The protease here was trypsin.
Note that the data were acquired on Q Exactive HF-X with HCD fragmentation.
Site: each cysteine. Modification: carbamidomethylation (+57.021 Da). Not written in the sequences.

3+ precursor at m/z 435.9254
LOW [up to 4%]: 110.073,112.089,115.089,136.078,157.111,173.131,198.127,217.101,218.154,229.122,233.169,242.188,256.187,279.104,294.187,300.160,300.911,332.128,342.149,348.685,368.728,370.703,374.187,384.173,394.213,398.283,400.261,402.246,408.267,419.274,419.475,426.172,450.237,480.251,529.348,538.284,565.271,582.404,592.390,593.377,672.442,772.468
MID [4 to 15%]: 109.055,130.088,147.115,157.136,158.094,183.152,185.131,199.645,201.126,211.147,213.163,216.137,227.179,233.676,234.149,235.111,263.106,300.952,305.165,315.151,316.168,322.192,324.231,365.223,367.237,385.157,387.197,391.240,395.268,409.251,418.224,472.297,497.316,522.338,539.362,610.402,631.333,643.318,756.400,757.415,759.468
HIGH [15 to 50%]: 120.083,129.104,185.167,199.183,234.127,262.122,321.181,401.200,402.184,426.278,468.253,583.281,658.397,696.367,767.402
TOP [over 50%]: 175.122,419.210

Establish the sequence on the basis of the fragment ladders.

Precursor m/z 435.9254, charge 3+, neutral mass 1304.754 Da.

y ladder from the C-terminus, baseline water + proton = 19.018:
y1 147.115: +128.097 = K
y2 234.149: +87.034 = S
y3 321.181: +87.032 = S
y4 468.253: +147.072 = F
y5 583.281: +115.028 = D
y6 696.367: +113.086 = L/I
y7 767.402: +71.035 = A
Gap between the last y ion and the whole peptide (MH+): 538.36 = an unassigned stretch

b fragments, read from the N-terminus, starting with one proton (1.007):
b2 216.137: +215.130 = a gap that may be K + S (this step gives no order)
b4 426.278: +210.141 = a gap that may be L/I + P (this step gives no order)
b5 539.362: +113.084 = L/I
b6 610.402: +71.040 = A

Together the steps give <gap 215.130><gap 210.141>LALDFSSK, with each open stretch written as its mass. Leu and Ile weigh the same, so both are written L.

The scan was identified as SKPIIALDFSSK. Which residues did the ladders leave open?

SK weighs 215.127, for the gap of 215.130.
PI weighs 210.137, for the gap of 210.141.
The peptide's calculated mass is 1304.734 Da.

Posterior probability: 0.99
Peak labels:
y1+: 147.12
y2+: 234.15
y3+: 321.18
y4+: 468.25
y5+: 583.28
y6+: 696.37
y6++: 348.69
y7+: 767.40
b2+: 216.14
b4+: 426.28
b5+: 539.36
b6+: 610.40
y1-H2O+: 129.10
y1-NH3+: 130.09
y4-H2O+: 450.24
y5-H2O+: 565.27
b2-H2O+: 198.13
b4-H2O+: 408.27
b4-NH3+: 409.25
b5-NH3+: 522.34
b6-H2O+: 592.39
b6-NH3+: 593.38
a4+: 398.28
a6+: 582.40
internal ALD: 300.16
internal PII: 324.23
immonium F: 120.08